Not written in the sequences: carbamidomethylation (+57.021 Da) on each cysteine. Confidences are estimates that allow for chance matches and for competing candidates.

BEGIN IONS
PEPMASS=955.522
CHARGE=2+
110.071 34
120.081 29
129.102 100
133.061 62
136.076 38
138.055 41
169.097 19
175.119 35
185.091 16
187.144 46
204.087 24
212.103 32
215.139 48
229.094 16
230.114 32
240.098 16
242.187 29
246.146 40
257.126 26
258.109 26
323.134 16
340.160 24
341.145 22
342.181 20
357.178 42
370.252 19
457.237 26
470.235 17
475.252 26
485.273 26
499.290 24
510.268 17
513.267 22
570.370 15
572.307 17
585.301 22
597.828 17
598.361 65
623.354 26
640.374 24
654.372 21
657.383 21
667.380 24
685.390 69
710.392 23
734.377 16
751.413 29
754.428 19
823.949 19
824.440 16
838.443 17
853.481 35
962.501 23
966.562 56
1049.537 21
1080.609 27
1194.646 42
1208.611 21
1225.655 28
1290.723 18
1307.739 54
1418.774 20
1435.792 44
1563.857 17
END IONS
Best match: LKQEVSPALNNLQQTLN
Reliability: firm
PTMs: none | Molecular formula: C82H140N24O28 | Theoretical neutral mass: 1909.0269 Da | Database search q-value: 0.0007 | Observed mass: 1909.029 Da | Cleavage: one end was not made by the enzyme
Peak identities:
133.06,y1
169.10,internal-PA
185.09,internal-SP
187.14,internal-TL-CO
212.10,internal-QT-H2O
215.14,internal-TL
229.09,internal-NN
230.11,internal-QT
240.10,internal-QE-H2O
242.19,b2
246.15,y2
257.13,internal-QQ
258.11,internal-QE
342.18,internal-LNN
357.18,internal-QEV
457.24,y4-H2O
470.24,internal-NNLQ
475.25,y4
485.27,internal-KQEV
499.29,b4
510.27,internal-PALNN
585.30,y5-H2O
597.83,b11++
598.36,b5
623.35,internal-PALNNL
654.37,b12++
667.38,b6-H2O
685.39,b6
823.95,b15-H2O++
824.44,b15-NH3++
853.48,b8
966.56,b9
1080.61,b10
1194.65,b11
1225.66,y11
1290.72,b12-NH3
1307.74,b12
1418.77,b13-NH3
1435.79,b13
1563.86,b14

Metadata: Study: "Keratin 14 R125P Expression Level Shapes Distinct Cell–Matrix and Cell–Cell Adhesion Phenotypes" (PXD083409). The origin of the sample is Homo sapiens. Experimental condition: material: integrin adhesion complexes from keratinocytes; time: 72 h culture; extract: DTBP-crosslinked integrin adhesion complex isolation, in-gel trypsin digestion. The proteins were cleaved with trypsin. Acquisition instrument: Q Exactive HF.